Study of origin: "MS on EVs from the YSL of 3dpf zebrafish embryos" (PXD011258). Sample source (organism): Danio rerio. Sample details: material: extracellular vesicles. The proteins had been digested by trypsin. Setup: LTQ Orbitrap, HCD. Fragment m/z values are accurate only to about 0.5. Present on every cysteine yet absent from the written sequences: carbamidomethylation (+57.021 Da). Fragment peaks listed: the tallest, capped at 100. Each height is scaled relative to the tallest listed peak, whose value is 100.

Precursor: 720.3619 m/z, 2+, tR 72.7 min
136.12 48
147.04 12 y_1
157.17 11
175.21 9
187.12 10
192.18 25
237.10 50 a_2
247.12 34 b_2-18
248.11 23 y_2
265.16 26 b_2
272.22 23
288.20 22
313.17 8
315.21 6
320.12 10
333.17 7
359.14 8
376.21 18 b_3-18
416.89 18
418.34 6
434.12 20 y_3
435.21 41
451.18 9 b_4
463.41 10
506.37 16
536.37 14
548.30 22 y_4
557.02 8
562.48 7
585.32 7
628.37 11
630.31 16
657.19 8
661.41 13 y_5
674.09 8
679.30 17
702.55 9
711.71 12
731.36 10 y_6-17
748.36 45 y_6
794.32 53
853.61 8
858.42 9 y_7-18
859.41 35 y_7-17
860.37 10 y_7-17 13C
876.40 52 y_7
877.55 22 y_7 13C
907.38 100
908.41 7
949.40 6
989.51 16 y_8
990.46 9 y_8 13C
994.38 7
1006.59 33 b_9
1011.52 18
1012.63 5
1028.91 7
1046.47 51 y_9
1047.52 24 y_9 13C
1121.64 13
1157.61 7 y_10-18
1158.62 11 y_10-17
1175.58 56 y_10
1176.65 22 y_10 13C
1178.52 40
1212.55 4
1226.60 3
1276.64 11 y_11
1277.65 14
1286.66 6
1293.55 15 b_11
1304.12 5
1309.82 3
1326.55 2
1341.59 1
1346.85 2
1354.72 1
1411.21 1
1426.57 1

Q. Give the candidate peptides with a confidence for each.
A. {"YTEGIQSLNWTK": "99%"}